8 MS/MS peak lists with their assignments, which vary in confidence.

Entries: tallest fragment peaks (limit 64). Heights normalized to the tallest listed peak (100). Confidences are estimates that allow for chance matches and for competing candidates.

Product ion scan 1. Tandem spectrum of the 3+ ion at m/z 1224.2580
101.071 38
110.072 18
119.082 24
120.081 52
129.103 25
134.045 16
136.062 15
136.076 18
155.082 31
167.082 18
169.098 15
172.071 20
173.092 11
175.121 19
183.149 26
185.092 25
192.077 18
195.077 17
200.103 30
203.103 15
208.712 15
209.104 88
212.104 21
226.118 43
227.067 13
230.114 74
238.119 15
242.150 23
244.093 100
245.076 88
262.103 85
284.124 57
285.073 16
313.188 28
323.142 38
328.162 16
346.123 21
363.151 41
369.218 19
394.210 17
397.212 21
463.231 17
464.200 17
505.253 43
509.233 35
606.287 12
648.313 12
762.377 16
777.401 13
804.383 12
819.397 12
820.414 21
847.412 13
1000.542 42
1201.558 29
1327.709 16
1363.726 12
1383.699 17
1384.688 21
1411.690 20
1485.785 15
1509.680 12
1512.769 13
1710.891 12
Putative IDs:
1) AHNLS[+79.9663]PFAPQPSRVS[+79.9663]PLPTAALEQPIALSETGGR via the M+1 peak 55%
2) AHNLS[+79.9663]PFAPQPSRVSPLPT[+79.9663]AALEQ[+0.9840]PIALSETGGR 20%
3) AHNLS[+79.9663]PFAPQPS[+79.9663]RVSPLPTAALEQPIALSETGGR via the M+1 peak 10%
Annotation, assuming the first:
101.07 → immonium Q
110.07 → immonium H
120.08 → immonium F
175.12 → y1
209.10 → b2
323.14 → b3
394.21 → APQP internal
505.25 → b5-H3PO4
606.29 → y6
820.41 → b8-H3PO4
1000.54 → y10
1327.71 → y26-H3PO4^2
1485.79 → y28^2
1710.89 → y17

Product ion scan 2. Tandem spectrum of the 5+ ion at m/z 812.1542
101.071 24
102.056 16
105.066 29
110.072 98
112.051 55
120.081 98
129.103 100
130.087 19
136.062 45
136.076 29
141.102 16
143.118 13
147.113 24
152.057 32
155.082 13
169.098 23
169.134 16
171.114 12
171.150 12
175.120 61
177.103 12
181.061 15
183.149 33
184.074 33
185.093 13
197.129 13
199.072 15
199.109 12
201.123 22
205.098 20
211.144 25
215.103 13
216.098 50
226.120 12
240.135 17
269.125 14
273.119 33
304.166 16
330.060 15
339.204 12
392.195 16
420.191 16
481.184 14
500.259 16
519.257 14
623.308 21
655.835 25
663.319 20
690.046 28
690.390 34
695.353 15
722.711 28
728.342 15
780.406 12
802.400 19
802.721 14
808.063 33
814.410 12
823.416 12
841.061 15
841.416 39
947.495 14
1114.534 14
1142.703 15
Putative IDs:
1) SQGFVVDEDDDNNT[+79.9663]PGNATHSQLHSPVINSHYSHTR via the M+1 peak 40%
2) SQGFVVDEDDDNN[+0.9840]TPGNATHSQLHS[+79.9663]PVINSHYSHTR 10%
3) SQGFVVDEDDDNNTPGNATHSQLHS[+79.9663]PVINSHYSHTR via the M+1 peak 10%
4) SQGFVVDEDDDN[+0.9840]NTPGNATHSQLHS[+79.9663]PVINSHYSHTR 10%
Annotation, assuming the first:
101.07 → immonium Q
102.06 → immonium E
110.07 → immonium H
120.08 → immonium F
136.08 → immonium Y
175.12 → y1
199.07 → b2-NH3
216.10 → b2
269.13 → PGN internal
273.12 → b3
304.17 → GFV internal
392.20 → a4
420.19 → b4
500.26 → y4
519.26 → b5
655.84 → y11^2
663.32 → y5
1114.53 → y9

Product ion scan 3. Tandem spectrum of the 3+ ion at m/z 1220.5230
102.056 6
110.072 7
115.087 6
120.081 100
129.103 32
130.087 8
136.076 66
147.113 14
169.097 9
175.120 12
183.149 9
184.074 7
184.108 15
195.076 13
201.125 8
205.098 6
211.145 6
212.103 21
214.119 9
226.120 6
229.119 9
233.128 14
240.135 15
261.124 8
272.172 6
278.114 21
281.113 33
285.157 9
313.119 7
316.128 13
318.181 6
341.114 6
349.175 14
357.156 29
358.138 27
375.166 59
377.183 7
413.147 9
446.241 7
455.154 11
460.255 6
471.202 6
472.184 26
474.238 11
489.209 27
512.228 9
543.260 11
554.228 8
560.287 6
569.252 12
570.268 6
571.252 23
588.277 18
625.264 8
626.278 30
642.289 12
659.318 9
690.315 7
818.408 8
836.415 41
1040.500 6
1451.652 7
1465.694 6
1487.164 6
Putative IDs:
1) NPYNVAMS[+79.9663]EYGGGYN[+0.9840]YASRPGSTTGFPLGGYSDK via the M+1 peak 30%
2) NPYNVAMSEYGGGYNYASRPGS[+79.9663]TTGFPLGGYSDK via the M+2 peak 20%
3) NPYNVAMSEYGGGYNYASRPGST[+79.9663]TGFPLGGYSDK via the M+2 peak 15%
4) NPYNVAMSEYGGGYNYASRPGSTT[+79.9663]GFPLGGYSDK via the M+2 peak 10%
Annotation, assuming the first:
102.06 → immonium E
120.08 → immonium F
129.10 → y1-H2O
130.09 → y1-NH3
136.08 → immonium Y
147.11 → y1
183.15 → PL-CO internal
184.11 → a2
195.08 → b2-NH3
205.10 → GF internal
211.15 → PL internal
212.10 → b2
214.12 → NV internal
233.13 → PY-CO internal
261.12 → PY internal
278.11 → YN internal
285.16 → NVA internal
349.18 → y3
357.16 → b3-H2O
358.14 → b3-NH3
375.17 → b3
377.18 → YNV internal
471.20 → b4-H2O
472.18 → b4-NH3
474.24 → PYNV internal
489.21 → b4
569.25 → y5
570.27 → b5-H2O
571.25 → b5-NH3
588.28 → b5
626.28 → y6
642.29 → b6-NH3
659.32 → b6
818.41 → y8-H2O
836.42 → y8
1040.50 → y10
1465.69 → y15-H2O
1487.16 → y29-H3PO4^2

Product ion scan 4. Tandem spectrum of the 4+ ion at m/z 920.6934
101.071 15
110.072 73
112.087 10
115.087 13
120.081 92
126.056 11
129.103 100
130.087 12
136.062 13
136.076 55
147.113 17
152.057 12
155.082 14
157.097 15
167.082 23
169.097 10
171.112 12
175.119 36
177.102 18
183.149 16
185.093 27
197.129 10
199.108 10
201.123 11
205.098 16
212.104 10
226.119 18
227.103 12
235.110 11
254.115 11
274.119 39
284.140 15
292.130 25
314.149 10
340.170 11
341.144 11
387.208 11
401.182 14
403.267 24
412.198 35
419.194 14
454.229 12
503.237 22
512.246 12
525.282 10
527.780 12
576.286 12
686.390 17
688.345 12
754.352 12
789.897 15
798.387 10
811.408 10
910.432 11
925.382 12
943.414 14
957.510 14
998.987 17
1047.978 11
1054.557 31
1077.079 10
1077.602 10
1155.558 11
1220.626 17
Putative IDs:
1) GFSLPWQINDGVLGVPSFSPSSSPS[+79.9663]PPSSPADAGKK via the M+2 peak 50%
2) GFSLPWQINDGVLGVPSFSPSSS[+79.9663]PSPPSSPADAGKK via the M+2 peak 20%
3) GFSLPWQINDGVLGVPSFSPSS[+79.9663]SPSPPSSPADAGKK via the M+2 peak 5%
4) GFSLPWQINDGVLGVPSFSPS[+79.9663]SSPSPPSSPADAGKK via the M+2 peak 5%
Annotation, assuming the first:
101.07 → immonium Q
120.08 → immonium F
129.10 → y1-H2O
130.09 → y1-NH3
147.11 → y1
177.10 → a2
205.10 → b2
274.12 → b3-H2O
292.13 → b3
387.21 → y8^2
403.27 → y4
412.20 → PWQ internal
419.19 → PSFS internal
525.28 → LPWQ internal
527.78 → y11^2
686.39 → y7
688.35 → b6
754.35 → PWQIND internal
789.90 → y17-H3PO4^2
798.39 → b7-H2O
957.51 → y10
998.99 → y21-H3PO4^2
1047.98 → y21^2
1054.56 → y11
1220.63 → y13-H3PO4

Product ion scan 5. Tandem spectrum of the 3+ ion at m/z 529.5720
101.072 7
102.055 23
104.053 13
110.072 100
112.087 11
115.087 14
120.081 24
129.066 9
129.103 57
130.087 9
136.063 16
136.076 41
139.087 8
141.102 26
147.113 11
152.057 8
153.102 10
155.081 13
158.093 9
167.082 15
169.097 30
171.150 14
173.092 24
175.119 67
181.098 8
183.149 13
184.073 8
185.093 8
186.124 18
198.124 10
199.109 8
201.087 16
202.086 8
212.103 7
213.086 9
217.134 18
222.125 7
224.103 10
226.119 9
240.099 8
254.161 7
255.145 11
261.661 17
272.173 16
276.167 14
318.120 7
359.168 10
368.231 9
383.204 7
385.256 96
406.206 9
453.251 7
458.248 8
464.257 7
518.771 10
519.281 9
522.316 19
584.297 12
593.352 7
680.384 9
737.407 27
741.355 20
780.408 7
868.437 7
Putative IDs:
1) KGS[+79.9663]VMS[+79.9663]VGSAHPLR via the M+1 peak 70%
Annotation:
104.05 → immonium M
110.07 → immonium H
112.09 → immonium R-NH3
158.09 → y1-NH3
169.10 → b2-NH3
175.12 → y1
186.12 → b2
255.15 → b3-H3PO4
261.66 → y4^2
368.23 → y3-NH3
385.26 → y3
453.25 → y9-H3PO4^2
518.77 → y10-H3PO4^2
522.32 → y4
593.35 → y5
680.38 → y6
737.41 → y7

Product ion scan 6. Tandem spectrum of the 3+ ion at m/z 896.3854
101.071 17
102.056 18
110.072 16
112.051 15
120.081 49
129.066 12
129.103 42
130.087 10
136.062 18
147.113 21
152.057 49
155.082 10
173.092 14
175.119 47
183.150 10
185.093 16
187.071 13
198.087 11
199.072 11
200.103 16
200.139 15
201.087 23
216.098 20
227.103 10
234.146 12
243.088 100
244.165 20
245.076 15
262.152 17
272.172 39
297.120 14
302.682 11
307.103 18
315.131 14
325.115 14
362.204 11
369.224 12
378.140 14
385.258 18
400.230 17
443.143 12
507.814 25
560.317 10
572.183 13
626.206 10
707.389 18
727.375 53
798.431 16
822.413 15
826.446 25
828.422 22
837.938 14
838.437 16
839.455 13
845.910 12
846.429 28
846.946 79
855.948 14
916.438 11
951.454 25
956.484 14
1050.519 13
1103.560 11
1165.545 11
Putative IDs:
1) AQDPDTTMEGES[+79.9663]QLFQTPTEQPR via the M+1 peak 45%
2) AQDPDTT[+79.9663]MEGESQLFQTPTEQPR via the M+1 peak 20%
3) AQDPDT[+79.9663]TMEGESQLFQTPTEQPR via the M+1 peak 20%
Annotation, assuming the first:
101.07 → immonium Q
102.06 → immonium E
120.08 → immonium F
175.12 → y1
200.10 → b2
272.17 → y2
297.12 → b3-H2O
315.13 → b3
400.23 → y3
727.38 → y6
828.42 → y7
956.48 → y8

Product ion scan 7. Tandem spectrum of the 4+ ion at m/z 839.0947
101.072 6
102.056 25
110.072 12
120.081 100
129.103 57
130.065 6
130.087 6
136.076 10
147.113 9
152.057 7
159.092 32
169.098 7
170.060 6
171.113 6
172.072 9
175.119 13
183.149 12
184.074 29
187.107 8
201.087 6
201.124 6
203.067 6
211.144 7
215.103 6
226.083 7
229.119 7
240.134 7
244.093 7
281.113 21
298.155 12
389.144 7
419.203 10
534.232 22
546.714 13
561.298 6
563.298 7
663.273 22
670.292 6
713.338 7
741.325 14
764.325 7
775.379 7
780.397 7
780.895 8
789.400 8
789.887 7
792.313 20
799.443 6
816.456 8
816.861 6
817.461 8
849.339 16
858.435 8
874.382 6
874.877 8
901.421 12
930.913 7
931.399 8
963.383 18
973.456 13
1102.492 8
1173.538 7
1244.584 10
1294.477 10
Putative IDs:
1) RFDDEEGNESDVLDSWDAAEDS[+79.9663]EVEREK via the M+2 peak 99%
Chemical formula: C134H200N37O62P
Calculated mass: 3350.3372 Da
Annotation:
102.06 → immonium E
120.08 → immonium F
129.10 → y1-H2O
130.09 → y1-NH3
147.11 → y1
159.09 → immonium W
172.07 → GN internal
187.11 → DV-CO internal
201.09 → AE internal
201.12 → LD-CO internal
203.07 → SD internal
215.10 → DV internal
226.08 → NE-H2O internal
229.12 → LD internal
244.09 → NE internal
389.14 → DSW internal
419.20 → b3
534.23 → b4
546.71 → b9^2
561.30 → y4
663.27 → b5
764.33 → a6
789.40 → y6
792.31 → b6
816.86 → y14-H3PO4^2
849.34 → b7
858.44 → y7-H3PO4
874.38 → y15-H3PO4^2
874.88 → y15-H3PO4^2 13C
930.91 → y16-H3PO4^2
963.38 → b8
973.46 → y8-H3PO4
1102.49 → y9-H3PO4
1173.54 → y10-H3PO4
1244.58 → y11-H3PO4
1294.48 → b11

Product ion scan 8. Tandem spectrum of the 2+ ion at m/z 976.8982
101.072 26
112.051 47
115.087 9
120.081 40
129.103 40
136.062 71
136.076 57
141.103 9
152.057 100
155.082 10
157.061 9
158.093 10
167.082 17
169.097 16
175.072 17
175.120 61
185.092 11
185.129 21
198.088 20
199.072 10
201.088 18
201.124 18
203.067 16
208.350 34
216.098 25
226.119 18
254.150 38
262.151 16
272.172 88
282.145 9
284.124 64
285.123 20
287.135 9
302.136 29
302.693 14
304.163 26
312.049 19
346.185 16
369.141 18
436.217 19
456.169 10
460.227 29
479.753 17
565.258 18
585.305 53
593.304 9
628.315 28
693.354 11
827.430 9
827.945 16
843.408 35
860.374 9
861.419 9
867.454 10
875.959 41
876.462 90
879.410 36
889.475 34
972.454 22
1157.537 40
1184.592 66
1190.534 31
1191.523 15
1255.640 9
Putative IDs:
1) DSVFSQSMESQS[+79.9663]VNGGGR via the M+1 peak 75%
2) DSVFSQSMES[+79.9663]QSVNGGGR via the M+1 peak 15%
Annotation, assuming the first:
101.07 → immonium Q
120.08 → immonium F
158.09 → y1-NH3
175.07 → a2
175.12 → y1
203.07 → b2
284.12 → b3-H2O
302.14 → b3
346.19 → y4
460.23 → y5
628.32 → y7-H3PO4
843.41 → y9-H3PO4
972.45 → y10-H3PO4
1190.53 → y12-H3PO4

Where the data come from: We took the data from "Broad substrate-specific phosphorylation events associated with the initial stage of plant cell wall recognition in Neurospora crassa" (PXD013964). This sample is of Neurospora crassa origin. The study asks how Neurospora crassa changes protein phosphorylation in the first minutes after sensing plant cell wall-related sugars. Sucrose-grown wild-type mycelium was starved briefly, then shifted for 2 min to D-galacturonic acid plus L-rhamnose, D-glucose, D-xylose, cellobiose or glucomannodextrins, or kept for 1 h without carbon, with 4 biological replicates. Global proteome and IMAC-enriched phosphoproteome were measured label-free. The enzyme used for digestion was trypsin. Spectra were acquired on Q Exactive.